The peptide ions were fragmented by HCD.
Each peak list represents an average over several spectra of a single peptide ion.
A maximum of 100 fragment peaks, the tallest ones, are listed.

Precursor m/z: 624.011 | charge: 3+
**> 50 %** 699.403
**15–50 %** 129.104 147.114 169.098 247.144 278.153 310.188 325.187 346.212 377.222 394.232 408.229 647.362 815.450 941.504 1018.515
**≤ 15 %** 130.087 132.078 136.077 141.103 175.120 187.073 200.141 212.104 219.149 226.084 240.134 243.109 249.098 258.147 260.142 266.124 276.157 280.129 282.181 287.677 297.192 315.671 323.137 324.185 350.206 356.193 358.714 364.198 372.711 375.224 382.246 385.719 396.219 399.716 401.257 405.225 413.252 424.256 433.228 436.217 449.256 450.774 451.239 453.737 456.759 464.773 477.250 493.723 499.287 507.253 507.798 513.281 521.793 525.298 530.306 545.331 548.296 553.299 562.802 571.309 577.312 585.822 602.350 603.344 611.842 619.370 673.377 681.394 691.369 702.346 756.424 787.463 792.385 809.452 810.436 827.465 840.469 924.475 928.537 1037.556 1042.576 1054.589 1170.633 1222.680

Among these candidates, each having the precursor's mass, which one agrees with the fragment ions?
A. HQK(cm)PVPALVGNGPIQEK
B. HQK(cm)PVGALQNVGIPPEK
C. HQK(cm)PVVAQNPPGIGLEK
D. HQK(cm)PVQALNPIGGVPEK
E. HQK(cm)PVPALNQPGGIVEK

The answer is E, HQK(cm)PVPALNQPGGIVEK.

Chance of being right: 99%
Assigned peaks: y_1-H2O = 129.104 | y_1-NH3 = 130.087 | y_1 = 147.114 | PGG internal = 212.104 | b_2-NH3 = 249.098 | y_2-H2O = 258.147 | b_2 = 266.124 | y_2 = 276.157 | PAL internal = 282.181 | b_5-H2O++ = 315.671 | PGGI internal = 325.187 | y_7++ = 350.206 | LNQ internal = 356.193 | b_6-H2O++ = 364.198 | y_3 = 375.224 | PALN internal = 396.219 | b_7-H2O++ = 399.716 | y_8-H2O++ = 405.225 | PGGIV internal = 424.256 | b_9-H2O++ = 513.281 | y_5 = 545.331 | PGGIVE internal = 553.299 | b_10-H2O++ = 577.312 | y_6 = 602.350 | y_6 M+1 = 603.344 | y_12++ = 611.842 | y_7-H2O = 681.394 | y_7 = 699.403 | y_8-H2O = 809.452 | y_8-NH3 = 810.436 | y_8 = 827.465 | y_9-NH3 = 924.475 | y_9 = 941.504 | y_10-NH3 = 1037.556 | y_10 = 1054.589 | y_12 = 1222.680